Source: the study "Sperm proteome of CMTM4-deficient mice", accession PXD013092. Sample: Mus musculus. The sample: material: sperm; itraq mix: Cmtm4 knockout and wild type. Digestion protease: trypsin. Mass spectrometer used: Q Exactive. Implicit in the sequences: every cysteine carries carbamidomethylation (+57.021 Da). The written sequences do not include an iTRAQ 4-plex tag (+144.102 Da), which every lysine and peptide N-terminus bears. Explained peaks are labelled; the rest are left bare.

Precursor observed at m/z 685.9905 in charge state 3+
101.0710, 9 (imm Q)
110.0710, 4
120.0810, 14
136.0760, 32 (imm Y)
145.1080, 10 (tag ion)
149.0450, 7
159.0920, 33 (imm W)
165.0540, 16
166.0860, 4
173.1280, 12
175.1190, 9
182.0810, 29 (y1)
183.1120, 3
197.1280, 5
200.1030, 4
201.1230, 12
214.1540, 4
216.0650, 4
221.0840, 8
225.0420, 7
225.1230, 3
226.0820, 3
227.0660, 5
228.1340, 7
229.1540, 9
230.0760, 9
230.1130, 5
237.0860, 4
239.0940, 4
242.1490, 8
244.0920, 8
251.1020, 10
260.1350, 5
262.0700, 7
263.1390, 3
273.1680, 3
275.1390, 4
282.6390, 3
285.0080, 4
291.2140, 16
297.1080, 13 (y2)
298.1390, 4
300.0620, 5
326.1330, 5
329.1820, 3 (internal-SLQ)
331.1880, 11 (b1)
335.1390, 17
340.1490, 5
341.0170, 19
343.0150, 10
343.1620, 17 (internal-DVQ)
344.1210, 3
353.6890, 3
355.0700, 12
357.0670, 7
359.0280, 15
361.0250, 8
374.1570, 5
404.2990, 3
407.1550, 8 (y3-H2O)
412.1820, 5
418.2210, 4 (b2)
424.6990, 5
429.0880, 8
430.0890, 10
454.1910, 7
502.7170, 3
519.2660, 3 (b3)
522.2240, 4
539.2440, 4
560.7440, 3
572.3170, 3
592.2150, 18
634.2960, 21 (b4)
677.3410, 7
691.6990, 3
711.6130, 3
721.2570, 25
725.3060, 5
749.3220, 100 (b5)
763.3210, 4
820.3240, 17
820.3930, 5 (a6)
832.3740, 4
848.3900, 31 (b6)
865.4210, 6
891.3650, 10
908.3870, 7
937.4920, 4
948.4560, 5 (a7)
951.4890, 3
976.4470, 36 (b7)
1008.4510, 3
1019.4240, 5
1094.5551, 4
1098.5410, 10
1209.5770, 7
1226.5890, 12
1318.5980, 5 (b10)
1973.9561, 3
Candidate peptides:
1) WSTDDVQINDISLQDY - high, 99%
Mods: only the fixed ones
Monoisotopic mass: 2054.9555 Da
Share of listed intensity explained: 40%
Bonds covered: 10 of 15
Source protein: Small ribosomal subunit protein uS7 (Rps5, P97461)
Location: 23-38
Protein's organism: Mus musculus
Neutral mass: 2054.950 Da
Cleavage: one end was not made by the enzyme
Stretches of unproven order: I8-D10, I11-Q14